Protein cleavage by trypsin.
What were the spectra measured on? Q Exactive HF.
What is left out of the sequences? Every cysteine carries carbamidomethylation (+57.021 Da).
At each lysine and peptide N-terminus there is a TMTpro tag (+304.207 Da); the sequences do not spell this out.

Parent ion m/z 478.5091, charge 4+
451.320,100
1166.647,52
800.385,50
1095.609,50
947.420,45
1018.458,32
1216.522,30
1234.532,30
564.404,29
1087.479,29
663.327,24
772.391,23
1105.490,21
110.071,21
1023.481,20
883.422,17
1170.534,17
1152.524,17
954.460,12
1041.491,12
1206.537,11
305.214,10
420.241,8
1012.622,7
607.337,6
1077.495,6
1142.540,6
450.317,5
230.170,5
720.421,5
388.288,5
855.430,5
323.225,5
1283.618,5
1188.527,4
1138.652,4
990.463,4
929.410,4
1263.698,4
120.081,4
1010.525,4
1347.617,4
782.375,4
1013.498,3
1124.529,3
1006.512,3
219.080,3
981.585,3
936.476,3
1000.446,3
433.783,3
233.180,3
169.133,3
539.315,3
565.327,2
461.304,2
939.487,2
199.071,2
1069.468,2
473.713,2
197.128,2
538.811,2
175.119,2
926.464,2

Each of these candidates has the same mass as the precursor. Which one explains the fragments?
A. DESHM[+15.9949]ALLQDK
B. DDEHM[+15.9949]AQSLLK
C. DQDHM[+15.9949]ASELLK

(C)
b and y ions with a match: 3 for A, 5 for B and 10 for C.

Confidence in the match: 0.99
Matched peaks: y1 451.320, y2 564.404, b1 420.241, b3 663.327, b4 800.385, b5 947.420, b6 1018.458, b7 1105.490, b8 1234.532, b9 1347.617, b4-H2O 782.375, b5-CH4SO 883.422, b5-H2O 929.410, b6-CH4SO 954.460, b6-H2O 1000.446, b7-CH4SO 1041.491, b7-H2O 1087.479, b8-CH4SO 1170.534, b8-H2O 1216.522, b9-CH4SO 1283.618, a4 772.391, a6 990.463, a7 1077.495, a8 1206.537, internal M[+15.9949]A 219.080, imm H 110.071, tag ion 305.214